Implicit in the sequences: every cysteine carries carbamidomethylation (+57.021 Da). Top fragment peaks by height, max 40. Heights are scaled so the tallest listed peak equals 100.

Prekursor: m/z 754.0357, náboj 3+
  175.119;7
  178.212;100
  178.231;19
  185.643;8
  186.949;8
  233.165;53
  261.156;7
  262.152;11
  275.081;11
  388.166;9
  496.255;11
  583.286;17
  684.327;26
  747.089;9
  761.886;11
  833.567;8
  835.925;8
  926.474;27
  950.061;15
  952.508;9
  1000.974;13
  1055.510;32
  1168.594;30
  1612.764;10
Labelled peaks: y1 175.12; a2 233.17; b2 261.16; y2 262.15; internal NC 275.08; internal INC 388.17; y4 496.26; y5 583.29; y6 684.33; y7 926.47; y8 1055.51; y9 1168.59; y13 1612.76
Proposed peptide: FINCLEDSILEK(gg)TSAYSR, 99%
Mods: a diglycine remnant of ubiquitin on K12
Bonds covered: 10 of 17
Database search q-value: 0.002
Source protein: E3 ubiquitin-protein ligase RNF213 (RNF213, Q63HN8)
Location: 4174-4191
Organism: Homo sapiens
Termini: one end was not made by the enzyme

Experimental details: Taxon: Homo sapiens. Conditions of this sample: strain: HEK293T; material: cells; genotype: mysterin RZ finger mutant (H4509A) overexpression; extract: K-ε-GG ubiquitin remnant peptide enrichment. Digestion: trypsin. Spectra from Orbitrap Fusion Lumos, fragmentation method HCD.